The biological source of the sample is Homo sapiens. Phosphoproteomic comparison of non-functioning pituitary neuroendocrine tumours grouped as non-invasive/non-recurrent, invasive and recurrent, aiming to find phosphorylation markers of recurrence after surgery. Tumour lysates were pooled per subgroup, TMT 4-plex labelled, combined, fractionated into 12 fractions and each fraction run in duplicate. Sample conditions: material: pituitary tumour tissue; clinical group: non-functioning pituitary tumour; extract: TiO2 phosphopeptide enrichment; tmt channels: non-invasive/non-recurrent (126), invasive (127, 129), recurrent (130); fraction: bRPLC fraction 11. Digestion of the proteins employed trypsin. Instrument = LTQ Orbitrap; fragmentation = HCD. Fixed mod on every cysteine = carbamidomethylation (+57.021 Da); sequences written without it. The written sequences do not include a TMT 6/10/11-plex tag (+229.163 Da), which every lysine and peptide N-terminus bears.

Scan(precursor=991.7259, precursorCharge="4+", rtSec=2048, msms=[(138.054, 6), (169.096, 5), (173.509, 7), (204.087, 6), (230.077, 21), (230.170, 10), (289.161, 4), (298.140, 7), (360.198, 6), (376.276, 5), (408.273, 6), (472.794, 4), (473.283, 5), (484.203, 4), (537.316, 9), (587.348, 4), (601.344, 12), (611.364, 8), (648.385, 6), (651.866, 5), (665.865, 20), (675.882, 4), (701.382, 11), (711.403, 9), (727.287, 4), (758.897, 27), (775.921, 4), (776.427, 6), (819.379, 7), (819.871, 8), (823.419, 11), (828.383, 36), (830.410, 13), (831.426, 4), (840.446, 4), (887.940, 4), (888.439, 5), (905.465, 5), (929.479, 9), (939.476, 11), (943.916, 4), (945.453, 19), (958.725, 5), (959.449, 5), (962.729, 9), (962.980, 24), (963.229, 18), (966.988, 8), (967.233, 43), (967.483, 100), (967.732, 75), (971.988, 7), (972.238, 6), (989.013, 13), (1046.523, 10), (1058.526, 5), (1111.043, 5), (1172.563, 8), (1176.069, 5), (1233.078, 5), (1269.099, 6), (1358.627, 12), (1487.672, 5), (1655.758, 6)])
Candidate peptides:
1. KVEEEQEADEEDVS[Phospho]EEEAESKEGTNK | almost certain
PTMs: phosphorylation on S14
Monoisotopic mass: 3962.8817 Da
Bonds covered: 17 of 25
From protein: Thioredoxin-related transmembrane protein 1 (TMX1, Q9H3N1)
Protein's organism: Homo sapiens
Precursor neutral mass: 3962.874 Da
Identified fragments:
| m/z | ion |
|---|---|
| 376.276 | y1 |
| 648.385 | y4 |
| 611.364 | y7^2+ |
| 675.882 | y8^2+ |
| 711.403 | y9^2+ |
| 775.921 | y10^2+ |
| 840.446 | y11^2+ |
| 408.273 | b3^2+ |
| 472.794 | b4^2+ |
| 537.316 | b5^2+ |
| 601.344 | b6^2+ |
| 665.865 | b7^2+ |
| 701.382 | b8^2+ |
| 758.897 | b9^2+ |
| 823.419 | b10^2+ |
| 887.940 | b11^2+ |
| 945.453 | b12^2+ |
| 939.476 | y13-H3PO4^2+ |
| 989.013 | y14-H3PO4^2+ |
| 1046.523 | y15-H3PO4^2+ |
| 1111.043 | y16-H3PO4^2+ |
| 1233.078 | y18-H3PO4^2+ |
| 967.233 | p-H3PO4^4+ |
| 230.170 | tag ion |
| 776.427 | y10^2+ isotope |
| 888.439 | b11^2+ isotope |
| 967.483 | p-H3PO4^4+ isotope |
| 967.732 | p-H3PO4^4+ 2nd isotope |